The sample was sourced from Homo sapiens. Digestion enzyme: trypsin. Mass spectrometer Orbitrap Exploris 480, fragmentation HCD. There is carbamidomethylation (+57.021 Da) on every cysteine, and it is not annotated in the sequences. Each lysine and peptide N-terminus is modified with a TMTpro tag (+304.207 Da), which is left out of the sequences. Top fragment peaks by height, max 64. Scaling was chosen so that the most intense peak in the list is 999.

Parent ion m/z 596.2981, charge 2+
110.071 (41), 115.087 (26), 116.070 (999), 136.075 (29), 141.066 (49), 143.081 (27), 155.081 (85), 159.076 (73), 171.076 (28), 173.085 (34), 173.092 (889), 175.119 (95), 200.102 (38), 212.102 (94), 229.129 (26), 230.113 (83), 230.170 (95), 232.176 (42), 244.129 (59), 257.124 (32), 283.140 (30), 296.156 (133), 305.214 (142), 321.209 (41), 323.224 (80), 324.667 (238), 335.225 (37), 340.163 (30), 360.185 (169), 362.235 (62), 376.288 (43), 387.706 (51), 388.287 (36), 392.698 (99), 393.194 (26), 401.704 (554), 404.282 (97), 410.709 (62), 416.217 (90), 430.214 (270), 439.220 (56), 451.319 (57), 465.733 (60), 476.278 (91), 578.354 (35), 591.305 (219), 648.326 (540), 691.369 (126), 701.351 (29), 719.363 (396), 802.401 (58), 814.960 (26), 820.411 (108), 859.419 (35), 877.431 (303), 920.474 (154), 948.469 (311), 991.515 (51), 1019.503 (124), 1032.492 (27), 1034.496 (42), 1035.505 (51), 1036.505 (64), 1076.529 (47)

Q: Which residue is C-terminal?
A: It is proline (P).

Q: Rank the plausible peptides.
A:
1) GNDGATGAAGP [0.99]

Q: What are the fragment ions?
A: internal AA-CO 115.087, y1 116.070, internal TG-H2O 141.066, internal AA 143.081, y2-H2O 155.081, internal TG 159.076, y2 173.092, internal GAA 200.102, internal GAT-H2O 212.102, internal GAT 230.113, y3 244.129, internal GAAG 257.124, tag ion 305.214, b1 362.235, b2 476.278, b3 591.305, b4 648.326, a5 691.369, b5-H2O 701.351, b5 719.363, b6-H2O 802.401, b6 820.411, b7-H2O 859.419, b7 877.431, a8 920.474, b8 948.469, a9 991.515, b9 1019.503, b10 1076.529

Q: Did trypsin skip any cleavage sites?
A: Zero.

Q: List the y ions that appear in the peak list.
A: y1, y2 and y3.

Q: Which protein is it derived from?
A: Collagen alpha-1(I) chain (COL1A1, P02452), residues 323 to 333.

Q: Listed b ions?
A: b1, b2, b3, b4, b5, b6, b7, b8, b9 and b10.